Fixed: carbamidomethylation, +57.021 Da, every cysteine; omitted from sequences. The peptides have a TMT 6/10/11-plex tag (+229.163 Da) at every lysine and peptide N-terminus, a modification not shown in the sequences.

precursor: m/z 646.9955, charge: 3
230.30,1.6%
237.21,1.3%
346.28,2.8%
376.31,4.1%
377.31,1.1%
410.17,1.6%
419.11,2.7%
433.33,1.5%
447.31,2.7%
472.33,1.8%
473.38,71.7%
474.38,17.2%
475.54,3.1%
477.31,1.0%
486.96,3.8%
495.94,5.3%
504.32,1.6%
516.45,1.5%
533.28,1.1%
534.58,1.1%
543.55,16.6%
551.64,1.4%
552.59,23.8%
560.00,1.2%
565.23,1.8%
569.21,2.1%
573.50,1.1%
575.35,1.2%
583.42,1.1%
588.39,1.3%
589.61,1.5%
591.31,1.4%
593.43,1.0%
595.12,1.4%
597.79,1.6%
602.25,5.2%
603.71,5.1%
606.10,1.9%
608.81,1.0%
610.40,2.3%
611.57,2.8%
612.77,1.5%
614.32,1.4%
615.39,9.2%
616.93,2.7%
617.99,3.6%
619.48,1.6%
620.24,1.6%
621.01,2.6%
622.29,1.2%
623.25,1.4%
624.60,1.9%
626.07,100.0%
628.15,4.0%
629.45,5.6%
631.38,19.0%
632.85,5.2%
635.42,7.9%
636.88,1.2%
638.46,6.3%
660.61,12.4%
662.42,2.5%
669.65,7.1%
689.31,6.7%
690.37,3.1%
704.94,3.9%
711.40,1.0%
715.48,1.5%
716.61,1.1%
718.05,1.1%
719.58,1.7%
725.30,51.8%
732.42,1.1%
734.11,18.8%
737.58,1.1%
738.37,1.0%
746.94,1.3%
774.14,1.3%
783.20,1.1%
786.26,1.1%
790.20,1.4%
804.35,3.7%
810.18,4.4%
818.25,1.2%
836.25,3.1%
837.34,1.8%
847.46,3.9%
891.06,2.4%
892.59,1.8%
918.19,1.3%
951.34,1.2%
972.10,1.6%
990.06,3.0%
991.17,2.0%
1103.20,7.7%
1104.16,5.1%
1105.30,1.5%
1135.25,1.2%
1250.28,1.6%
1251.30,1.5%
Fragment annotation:
626.07 b9++
473.38 y2
552.59 b8++
734.11 y11++ or b11++
474.38 y2 iso1
543.55 b8-H2O++
660.61 b10-H2O++
689.31 y4
495.94 b7++
602.25 y3
376.31 y1
628.15 b4-NH3
836.25 y5
690.37 y4 iso1
616.93 b9-H2O++
837.34 y5 iso1
377.31 y1 iso1
Rank 1: QDDGEDTLFSEPK - 0.99
Calculated monoisotopic mass: 1937.9624 Da
Bond coverage: 6 of 12
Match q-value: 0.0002
Organism: Homo sapiens
Neutral mass: 1937.965 Da
Order not shown by the fragments: Q1-T7

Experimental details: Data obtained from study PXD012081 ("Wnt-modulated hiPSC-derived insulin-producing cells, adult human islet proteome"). Organism of origin: Homo sapiens. Sample details: run type: fraction series; material: hiPSC-derived pancreatic endocrine cells and adult pancreatic islets (mixed in TMT pool); extract: basic pH reversed-phase peptide fraction. Digestion was done with trypsin. Precursors were fragmented using CID; instrument: Orbitrap Fusion. MS2 resolution: low (0.5 m/z tolerance).